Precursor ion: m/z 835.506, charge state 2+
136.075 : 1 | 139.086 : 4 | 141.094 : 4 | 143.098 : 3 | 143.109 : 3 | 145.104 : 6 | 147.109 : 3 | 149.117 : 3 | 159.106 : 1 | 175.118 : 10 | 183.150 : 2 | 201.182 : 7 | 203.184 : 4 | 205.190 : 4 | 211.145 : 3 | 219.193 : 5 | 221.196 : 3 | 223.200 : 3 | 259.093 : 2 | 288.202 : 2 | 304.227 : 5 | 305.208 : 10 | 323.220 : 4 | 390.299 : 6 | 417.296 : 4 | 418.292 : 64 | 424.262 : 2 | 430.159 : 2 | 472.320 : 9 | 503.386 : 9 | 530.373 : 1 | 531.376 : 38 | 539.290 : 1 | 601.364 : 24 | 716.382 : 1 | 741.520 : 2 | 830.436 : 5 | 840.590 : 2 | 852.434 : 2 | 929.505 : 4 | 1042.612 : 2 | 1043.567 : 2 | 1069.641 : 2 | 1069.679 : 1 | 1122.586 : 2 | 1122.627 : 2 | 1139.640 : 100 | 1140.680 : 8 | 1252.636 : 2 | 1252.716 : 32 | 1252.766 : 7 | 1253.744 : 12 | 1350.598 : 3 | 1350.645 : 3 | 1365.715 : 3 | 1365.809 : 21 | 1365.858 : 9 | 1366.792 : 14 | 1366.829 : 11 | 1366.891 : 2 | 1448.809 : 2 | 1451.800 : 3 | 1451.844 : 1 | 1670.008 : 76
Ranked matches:
#1 [iTRAQ8plex]-LLPLVNDEALIR (0.99)
Modified residues: an iTRAQ 8-plex tag on the N-terminus; Elemental formula: C69[13C]7H132N19[15N]O21; Monoisotopic mass: 1669.0081 Da; Share of listed intensity explained: 72%; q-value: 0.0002; From protein: Alpha-1,4 glucan phosphorylase (PYGL, A0ABI7VWS2); Residues: 552-563; Organism: Felis catus; Measured neutral mass: 1668.997 Da; Order not shown by the fragments: P3-L4, A9-L10
Peak annotations:
1139.640 → y10
1670.008 → parent
418.292 → b1
531.376 → b2
1252.716 → y11
601.364 → y5
1365.809 → b10-NH3
305.208 → whole tag
175.118 → y1
503.386 → a2
472.320 → y4
390.299 → a1
830.436 → y7
929.505 → y8
211.145 → LP internal
1069.641 → b7
183.150 → LP-CO internal
288.202 → y2
840.590 → b5
741.520 → b4
1122.627 → y10-NH3
716.382 → y6

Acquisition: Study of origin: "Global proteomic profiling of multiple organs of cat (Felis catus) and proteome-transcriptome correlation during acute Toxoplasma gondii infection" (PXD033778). Sample source (organism): Felis catus. Digest: trypsin. Instrument: TripleTOF 5600.